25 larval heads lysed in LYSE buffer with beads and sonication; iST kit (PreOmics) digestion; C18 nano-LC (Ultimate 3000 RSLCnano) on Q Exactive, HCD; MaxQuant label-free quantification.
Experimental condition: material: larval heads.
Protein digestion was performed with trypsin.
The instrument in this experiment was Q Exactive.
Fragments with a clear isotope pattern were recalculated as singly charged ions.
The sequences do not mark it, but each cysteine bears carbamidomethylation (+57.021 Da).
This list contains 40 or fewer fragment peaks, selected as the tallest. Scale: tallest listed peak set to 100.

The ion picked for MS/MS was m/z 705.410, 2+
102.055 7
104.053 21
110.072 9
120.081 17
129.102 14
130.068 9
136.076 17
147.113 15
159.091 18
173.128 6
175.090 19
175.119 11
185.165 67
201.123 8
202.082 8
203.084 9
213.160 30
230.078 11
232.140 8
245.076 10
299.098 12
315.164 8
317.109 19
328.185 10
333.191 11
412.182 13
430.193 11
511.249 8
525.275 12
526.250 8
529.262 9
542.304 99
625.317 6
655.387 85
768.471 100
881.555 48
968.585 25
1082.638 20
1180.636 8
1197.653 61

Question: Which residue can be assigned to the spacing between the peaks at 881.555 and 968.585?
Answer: Observed difference: 87.030. Matching residue: serine (S). Residue mass: 87.032.

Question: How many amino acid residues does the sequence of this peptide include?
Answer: 13 residues in total.

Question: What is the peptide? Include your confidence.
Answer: IVDNSLILPNVGR 0.99

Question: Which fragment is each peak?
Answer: 173.128 -> internal SL-CO, 175.119 -> y1, 185.165 -> a2, 201.123 -> internal SL, 202.082 -> internal NS, 213.160 -> b2, 230.078 -> internal DN, 232.140 -> y2, 299.098 -> internal DNS-H2O, 315.164 -> internal NSL, 317.109 -> internal DNS, 328.185 -> b3, 430.193 -> internal DNSL, 511.249 -> b5-H2O, 525.275 -> y5-NH3, 529.262 -> b5, 542.304 -> y5, 625.317 -> b6-NH3, 655.387 -> y6, 768.471 -> y7, 881.555 -> y8, 968.585 -> y9, 1082.638 -> y10, 1180.636 -> y11-NH3, 1197.653 -> y11

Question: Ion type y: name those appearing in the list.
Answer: y1, y2, y5, y6, y7, y8, y9, y10 and y11.

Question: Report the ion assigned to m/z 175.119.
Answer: What appears at m/z 175.119 is y1, namely the last residue (R), charge 1+.